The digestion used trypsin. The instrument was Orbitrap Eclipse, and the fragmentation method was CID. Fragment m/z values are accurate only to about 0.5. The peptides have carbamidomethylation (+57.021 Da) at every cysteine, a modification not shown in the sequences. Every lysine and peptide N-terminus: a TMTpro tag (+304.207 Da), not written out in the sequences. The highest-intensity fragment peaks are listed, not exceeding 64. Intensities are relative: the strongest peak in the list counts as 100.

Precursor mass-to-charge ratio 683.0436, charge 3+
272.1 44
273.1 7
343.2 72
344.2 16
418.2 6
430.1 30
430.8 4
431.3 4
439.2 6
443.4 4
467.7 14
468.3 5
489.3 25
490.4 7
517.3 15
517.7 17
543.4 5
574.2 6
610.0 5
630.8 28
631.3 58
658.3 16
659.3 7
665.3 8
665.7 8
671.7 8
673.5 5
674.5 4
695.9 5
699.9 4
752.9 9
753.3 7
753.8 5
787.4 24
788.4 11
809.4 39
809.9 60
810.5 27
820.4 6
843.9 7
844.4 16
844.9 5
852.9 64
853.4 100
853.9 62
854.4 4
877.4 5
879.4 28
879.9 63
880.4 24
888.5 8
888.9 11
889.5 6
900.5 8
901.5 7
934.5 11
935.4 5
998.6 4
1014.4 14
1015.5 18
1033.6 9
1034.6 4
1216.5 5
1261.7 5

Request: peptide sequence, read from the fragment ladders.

Precursor m/z 683.0436, charge 3+, neutral mass 2046.109 Da.

y-ion series, C-terminus onward, starting at 19.018 (water plus a proton):
y2 272.1: +253.1 = a gap (could be P + R, in either order)
y3 343.2: +71.1 = A
y4 430.1: +86.9 = S
y5 543.4: +113.3 = L/I
y6 658.3: +114.9 = D
y7 787.4: +129.1 = E
y8 900.5: +113.1 = L/I
y9 1014.4: +113.9 = N
Difference between MH+ and the last y ion: 1032.7 = a gap of unknown composition

Reading the b ions from the N-terminus, with a proton (1.007) as the start:
b1 418.2: +417.2 = L/I with the terminal +304.21
b2 489.3: +71.1 = A
b4 673.5: +184.2 = a gap (could be A + L/I, or P + S, in either order)
b5 820.4: +146.9 = F
b6 877.4: +57.0 = G
b7 934.5: +57.1 = G
b8 1033.6: +99.1 = V

Together the steps give LA[184.2 Da]FGGVNLEDLSA[253.1 Da], with each open stretch written as its mass. I and L are not distinguished.

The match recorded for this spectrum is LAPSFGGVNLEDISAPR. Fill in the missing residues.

184.2: PS, 184.085 by calculation
253.1: PR, 253.154 by calculation
Calculated mass 2046.107 Da; observed 2046.109 Da.

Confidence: 99%
Matched peaks:
y2 272.1
y3 343.2
y4 430.1
y5 543.4
y6 658.3
y7 787.4
y8 900.5
y9 1014.4
b1 418.2
b2 489.3
b4 673.5
b5 820.4
b6 877.4
b7 934.5
b7(2+) 467.7
b8 1033.6
b8(2+) 517.7
b9(2+) 574.2
b10(2+) 631.3
b12(2+) 752.9
b13(2+) 809.9
b14(2+) 853.4
b15(2+) 888.9
b8-H2O 1015.5
b14-H2O(2+) 843.9
b15-H2O(2+) 879.4
b2 M+1 490.4
y6 M+1 659.3
y7 M+1 788.4
b7 M+1 935.4
b8 M+1 1034.6